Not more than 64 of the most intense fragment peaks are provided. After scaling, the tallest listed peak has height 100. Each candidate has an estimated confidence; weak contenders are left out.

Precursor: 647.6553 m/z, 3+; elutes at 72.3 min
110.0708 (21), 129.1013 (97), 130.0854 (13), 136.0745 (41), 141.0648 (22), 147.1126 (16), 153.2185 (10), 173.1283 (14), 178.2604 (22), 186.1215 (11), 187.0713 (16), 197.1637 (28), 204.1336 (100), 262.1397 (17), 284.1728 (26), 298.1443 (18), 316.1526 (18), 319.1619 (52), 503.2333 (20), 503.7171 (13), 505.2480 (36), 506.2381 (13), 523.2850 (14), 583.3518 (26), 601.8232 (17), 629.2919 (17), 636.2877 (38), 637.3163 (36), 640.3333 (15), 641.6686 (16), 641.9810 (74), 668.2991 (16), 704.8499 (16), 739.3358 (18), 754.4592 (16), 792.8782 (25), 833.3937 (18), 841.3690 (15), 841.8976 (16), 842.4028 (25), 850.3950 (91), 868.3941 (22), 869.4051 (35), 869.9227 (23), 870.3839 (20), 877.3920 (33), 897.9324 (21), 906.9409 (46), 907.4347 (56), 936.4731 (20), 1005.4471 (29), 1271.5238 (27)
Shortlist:
1. KIDSIIHEHEAYWN[+0.9840]GK - 0.99
Chemical formula: C88H129N23O27; Calculated mass: 1939.9428 Da; Share of listed intensity explained: 64%; Residues whose order the peaks leave open: S4-I6, H7-E8
Identified fragments:
110.0708 21 imm(H)
129.1013 97 y1-18
130.0854 13 y1-17
136.0745 41 imm(Y)
141.0648 22 unassigned
147.1126 16 y1
153.2185 10 unassigned
173.1283 14 unassigned
178.2604 22 unassigned
186.1215 11 unassigned
187.0713 16 unassigned
197.1637 28 unassigned
204.1336 100 y2
262.1397 17 unassigned
284.1728 26 unassigned
298.1443 18 unassigned
316.1526 18 int IDS
319.1619 52 y3
503.2333 20 y8(2+)
503.7171 13 unassigned
505.2480 36 y4
506.2381 13 unassigned
523.2850 14 unassigned
583.3518 26 unassigned
601.8232 17 b10(2+)
629.2919 17 unassigned
636.2877 38 y10(2+)
637.3163 36 unassigned
640.3333 15 unassigned
641.6686 16 unassigned
641.9810 74 precursor-17(3+)
668.2991 16 y5
704.8499 16 unassigned
739.3358 18 y6
754.4592 16 unassigned
792.8782 25 y13(2+)
833.3937 18 unassigned
841.3690 15 y14-18(2+)
841.8976 16 unassigned
842.4028 25 unassigned
850.3950 91 y14(2+)
868.3941 22 y7
869.4051 35 b14(2+)
869.9227 23 unassigned
870.3839 20 unassigned
877.3920 33 unassigned
897.9324 21 b15(2+)
906.9409 46 y15(2+)
907.4347 56 y15(2+)+i
936.4731 20 unassigned
1005.4471 29 y8
1271.5238 27 y10

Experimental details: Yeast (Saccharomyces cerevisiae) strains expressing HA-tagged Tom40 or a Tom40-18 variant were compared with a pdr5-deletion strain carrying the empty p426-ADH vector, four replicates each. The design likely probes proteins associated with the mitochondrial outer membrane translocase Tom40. Sample conditions: organism: Saccharomyces cerevisiae. Protease used: trypsin. The experiment used HCD for fragmentation.